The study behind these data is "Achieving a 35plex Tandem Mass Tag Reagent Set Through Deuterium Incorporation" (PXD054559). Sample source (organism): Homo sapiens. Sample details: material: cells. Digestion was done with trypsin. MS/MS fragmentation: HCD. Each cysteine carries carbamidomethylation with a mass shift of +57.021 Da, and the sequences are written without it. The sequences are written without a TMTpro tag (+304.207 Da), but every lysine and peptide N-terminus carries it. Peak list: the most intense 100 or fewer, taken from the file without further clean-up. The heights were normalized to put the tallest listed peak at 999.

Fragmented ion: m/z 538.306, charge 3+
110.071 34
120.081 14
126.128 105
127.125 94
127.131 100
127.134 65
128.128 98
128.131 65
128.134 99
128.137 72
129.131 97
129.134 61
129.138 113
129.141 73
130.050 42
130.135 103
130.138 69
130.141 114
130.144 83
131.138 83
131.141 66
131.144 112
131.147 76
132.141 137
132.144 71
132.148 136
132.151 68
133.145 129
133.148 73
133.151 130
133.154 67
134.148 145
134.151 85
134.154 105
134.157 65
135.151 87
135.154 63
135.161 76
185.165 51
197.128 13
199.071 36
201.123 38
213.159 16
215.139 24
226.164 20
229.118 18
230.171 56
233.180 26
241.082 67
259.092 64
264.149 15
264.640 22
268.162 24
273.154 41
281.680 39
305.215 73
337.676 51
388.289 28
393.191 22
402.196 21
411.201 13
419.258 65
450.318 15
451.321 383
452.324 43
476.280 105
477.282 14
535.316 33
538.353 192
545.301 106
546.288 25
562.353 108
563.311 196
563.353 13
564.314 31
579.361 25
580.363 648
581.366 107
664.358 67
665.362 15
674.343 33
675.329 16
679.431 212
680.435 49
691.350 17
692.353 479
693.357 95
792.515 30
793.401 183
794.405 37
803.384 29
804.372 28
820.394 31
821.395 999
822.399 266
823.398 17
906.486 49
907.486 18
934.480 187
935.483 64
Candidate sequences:
- NGSEELVEK	99%
Mods: only the fixed ones | Chemical formula: C57[13C]14H119N13[15N]4O24 | Theoretical neutral mass: 1611.8965 Da | Intensity explained: 92% | Organism: Homo sapiens | Precursor neutral mass: 1611.896 Da | Order not shown by the fragments: none
Assignments:
126.128: tag reporter
127.125: tag reporter
127.131: tag reporter
127.134: tag reporter
128.128: tag reporter
128.131: tag reporter
128.134: tag reporter
128.137: tag reporter
129.131: tag reporter
129.134: tag reporter
129.138: tag reporter
129.141: tag reporter
130.135: tag reporter
130.138: tag reporter
130.141: tag reporter
130.144: tag reporter
131.138: tag reporter
131.141: tag reporter
131.144: tag reporter
131.147: tag reporter
132.141: tag reporter
132.144: tag reporter
132.148: tag reporter
132.151: tag reporter
133.145: tag reporter
133.148: tag reporter
133.151: tag reporter
133.154: tag reporter
134.148: tag reporter
134.151: tag reporter
134.154: tag reporter
134.157: tag reporter
135.151: tag reporter
135.154: tag reporter
135.161: tag reporter
185.165: LV-CO internal
201.123: VE-CO internal
213.159: LV internal
226.164: y1²⁺
229.118: VE internal
241.082: EE-H2O internal
259.092: EE internal
281.680: y2-H2O²⁺
305.215: tag ion
419.258: b1
451.321: y1
452.324: y1 13C
476.280: b2
477.282: b2 13C
535.316: a3
545.301: b3-H2O
546.288: b3-NH3
562.353: y2-H2O
563.311: b3
563.353: y2-H2O 13C
564.314: b3 13C
580.363: y2
581.366: y2 13C
664.358: a4
665.362: a4 13C
674.343: b4-H2O
675.329: b4-NH3
679.431: y3
680.435: y3 13C
692.353: b4
693.357: b4 13C
792.515: y4
793.401: a5
794.405: a5 13C
803.384: b5-H2O
804.372: b5-NH3
821.395: b5
822.399: b5 13C
823.398: b5 13C2
906.486: a6
907.486: a6 13C
934.480: b6
935.483: b6 13C